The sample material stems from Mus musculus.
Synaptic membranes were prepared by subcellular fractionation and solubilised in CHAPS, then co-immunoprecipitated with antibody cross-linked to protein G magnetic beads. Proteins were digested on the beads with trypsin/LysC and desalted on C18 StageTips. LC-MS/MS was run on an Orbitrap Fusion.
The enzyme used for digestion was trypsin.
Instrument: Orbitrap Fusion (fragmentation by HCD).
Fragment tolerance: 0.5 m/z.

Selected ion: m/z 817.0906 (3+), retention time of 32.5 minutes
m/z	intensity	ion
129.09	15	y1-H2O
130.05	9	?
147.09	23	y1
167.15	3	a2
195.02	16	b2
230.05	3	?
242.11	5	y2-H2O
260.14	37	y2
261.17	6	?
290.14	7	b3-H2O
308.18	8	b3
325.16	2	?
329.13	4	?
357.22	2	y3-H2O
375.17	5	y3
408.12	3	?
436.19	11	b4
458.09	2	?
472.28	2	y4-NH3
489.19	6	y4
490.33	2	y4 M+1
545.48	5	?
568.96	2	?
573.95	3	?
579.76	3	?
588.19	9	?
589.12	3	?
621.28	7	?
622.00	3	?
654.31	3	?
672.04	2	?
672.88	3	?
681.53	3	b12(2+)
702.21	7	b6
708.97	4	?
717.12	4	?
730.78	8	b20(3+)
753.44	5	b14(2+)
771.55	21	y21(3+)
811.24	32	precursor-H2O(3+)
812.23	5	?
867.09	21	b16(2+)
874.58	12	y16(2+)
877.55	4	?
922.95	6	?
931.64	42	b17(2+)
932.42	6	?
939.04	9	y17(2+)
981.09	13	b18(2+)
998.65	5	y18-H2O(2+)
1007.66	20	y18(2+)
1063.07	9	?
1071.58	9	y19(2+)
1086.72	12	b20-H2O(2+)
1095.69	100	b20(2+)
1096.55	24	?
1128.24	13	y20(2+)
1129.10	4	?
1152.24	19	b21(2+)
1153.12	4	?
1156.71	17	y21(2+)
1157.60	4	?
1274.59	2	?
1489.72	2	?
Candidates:
1) HGLQHEGIFRVSGSQVEVNDIK, probability 0.99
Modifications: none
Precursor error: -0.4 ppm
Explained intensity: 77%
Measured neutral mass: 2448.250 Da
Order taken from the database: G7-S12, G13-S14, Q15-V16